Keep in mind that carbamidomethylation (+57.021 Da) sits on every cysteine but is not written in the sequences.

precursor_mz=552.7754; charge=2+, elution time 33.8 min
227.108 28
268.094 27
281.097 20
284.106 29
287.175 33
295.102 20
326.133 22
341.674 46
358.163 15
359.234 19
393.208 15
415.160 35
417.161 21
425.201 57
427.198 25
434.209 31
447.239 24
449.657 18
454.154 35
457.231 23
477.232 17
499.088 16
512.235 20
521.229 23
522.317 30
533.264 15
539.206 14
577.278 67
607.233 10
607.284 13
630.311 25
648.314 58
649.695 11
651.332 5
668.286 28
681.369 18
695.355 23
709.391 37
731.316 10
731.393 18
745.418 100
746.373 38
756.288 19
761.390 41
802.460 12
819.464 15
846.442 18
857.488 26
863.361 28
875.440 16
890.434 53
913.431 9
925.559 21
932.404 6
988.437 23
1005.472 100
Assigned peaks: 326.13 = b3-H2O | 457.23 = b4 | 577.28 = y5 | 630.31 = y6-H2O | 648.31 = y6 | 761.39 = y7 | 890.43 = y8 | 988.44 = y9-NH3 | 1005.47 = y9
Best hit: VDEIATDVDK
Est. probability: 99%
Elemental formula: C46H77N11O20
Calculated mass: 1103.5346 Da
Intensity explained: 27%
Bonds covered: 5 of 9
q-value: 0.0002
From protein: Aspartate carbamoyltransferase catalytic subunit (pyrB, P0A788)
Residues whose order the peaks leave open: T6-K10

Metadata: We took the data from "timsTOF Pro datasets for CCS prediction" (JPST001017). Species of origin: Escherichia coli. Conditions of this sample: run type: fraction series; extract: tryptic digest, SCX StageTip fractionation; fraction: SCX fraction 2. The sample was digested using trypsin. The mass spectrometer used for acquisition was timsTOF Pro.